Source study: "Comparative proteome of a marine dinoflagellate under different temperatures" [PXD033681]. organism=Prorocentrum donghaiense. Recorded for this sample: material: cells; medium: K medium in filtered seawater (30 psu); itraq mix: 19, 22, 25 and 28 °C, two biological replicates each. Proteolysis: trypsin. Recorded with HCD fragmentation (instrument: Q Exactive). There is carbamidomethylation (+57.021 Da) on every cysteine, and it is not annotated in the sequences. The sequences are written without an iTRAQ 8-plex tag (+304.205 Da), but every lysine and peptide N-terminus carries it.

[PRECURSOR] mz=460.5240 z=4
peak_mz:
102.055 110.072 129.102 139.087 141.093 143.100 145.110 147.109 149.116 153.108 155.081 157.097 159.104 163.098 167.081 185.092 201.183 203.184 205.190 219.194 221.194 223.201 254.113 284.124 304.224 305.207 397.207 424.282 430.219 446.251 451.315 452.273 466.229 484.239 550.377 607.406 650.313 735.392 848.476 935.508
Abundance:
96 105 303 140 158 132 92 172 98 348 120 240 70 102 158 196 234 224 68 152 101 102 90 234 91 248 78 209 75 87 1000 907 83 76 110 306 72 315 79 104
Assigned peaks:
451.315: y1 +K
550.377: y2 +V
607.406: y3 +G
452.273: b1 +F
735.392: b4 +PGE
848.476: b5 +I
935.508: b6 +S
424.282: a1
284.124: int PGE
397.207: int PGEI
484.239: int PGEIS
102.055: imm E
Possible peptides:
1. FPGEISPSLGVK (about even, 55%)
2. FPGELSPSLGVK (about even, 40%)
Mass alone cannot separate the I and L versions.
Neutral mass: 1838.067 Da